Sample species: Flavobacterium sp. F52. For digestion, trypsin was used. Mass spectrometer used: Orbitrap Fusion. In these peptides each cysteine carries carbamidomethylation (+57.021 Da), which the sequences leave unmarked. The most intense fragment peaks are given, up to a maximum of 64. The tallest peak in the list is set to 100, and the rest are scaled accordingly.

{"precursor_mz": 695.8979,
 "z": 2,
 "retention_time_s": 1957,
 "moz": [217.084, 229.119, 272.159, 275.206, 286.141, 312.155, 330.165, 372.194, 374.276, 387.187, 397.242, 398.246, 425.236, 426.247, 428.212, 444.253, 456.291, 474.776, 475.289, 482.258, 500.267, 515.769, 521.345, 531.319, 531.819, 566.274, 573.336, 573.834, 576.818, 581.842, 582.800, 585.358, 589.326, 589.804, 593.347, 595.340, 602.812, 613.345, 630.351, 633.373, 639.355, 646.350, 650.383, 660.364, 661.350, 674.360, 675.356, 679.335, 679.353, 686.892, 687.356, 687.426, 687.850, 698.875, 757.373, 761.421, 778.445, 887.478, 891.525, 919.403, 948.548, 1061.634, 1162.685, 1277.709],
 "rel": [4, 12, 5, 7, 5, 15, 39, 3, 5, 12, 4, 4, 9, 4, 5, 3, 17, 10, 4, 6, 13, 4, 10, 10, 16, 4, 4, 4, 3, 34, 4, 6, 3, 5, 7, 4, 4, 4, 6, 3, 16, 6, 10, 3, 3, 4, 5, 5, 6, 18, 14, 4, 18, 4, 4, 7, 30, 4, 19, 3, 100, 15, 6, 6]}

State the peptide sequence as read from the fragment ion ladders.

Neutral precursor mass: 1389.781 Da, from m/z 695.8979 at charge 2+.

Reading the y ions from the C-terminus, with water plus a proton (19.018) as the start:
y2 275.206: +256.188 = possibly K + K
y3 374.276: +99.070 = V
y4 521.345: +147.069 = F
y5 650.383: +129.038 = E
y6 778.445: +128.062 = Q
y7 891.525: +113.080 = L/I
y8 948.548: +57.023 = G
y9 1061.634: +113.086 = L/I
y10 1162.685: +101.051 = T
y11 1277.709: +115.024 = D
Delta (MH+ - last y): 113.08 = L/I

The b series goes from the N-terminus, and its starting value is a proton (1.007):
b2 229.119: +228.112 = possibly D + L/I, or E + V, or M + P
b3 330.165: +101.046 = T
b5 500.267: +170.102 = possibly A + V, or G + L/I
b6 613.345: +113.078 = L/I

These singly charged ions give only part of the sequence: LDTLGLQEFV[256.188]. I and L are not distinguished.

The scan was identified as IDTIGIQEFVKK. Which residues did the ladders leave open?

- KK: calculated 256.190, observed 256.188
Peptide mass: 1389.787 Da (calculated).

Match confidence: almost certain, 99%
Peak annotations: 948.548 y8 | 330.165 b3 | 581.842 y10^2+ | 778.445 y6 | 891.525 y7 | 686.892 parent-18^2+ | 639.355 y11^2+ | 1061.634 y9 | 312.155 b3-18 | 500.267 b5 | 387.187 internal DTIG | 229.119 b2 | 531.319 y9^2+ | 474.776 y8^2+ | 521.345 y4 | 650.383 y5 | 425.236 b4-18 | 761.421 y6-17 | 275.206 y2 | 482.258 b5-18 | 585.358 a6 | 1277.709 y11 | 1162.685 y10 | 630.351 y11-18^2+ | 428.212 internal GIQE | 374.276 y3 | 272.159 internal TIG | 573.834 y10-17^2+ 13C | 595.340 b6-18 | 613.345 b6 | 573.336 y10-17^2+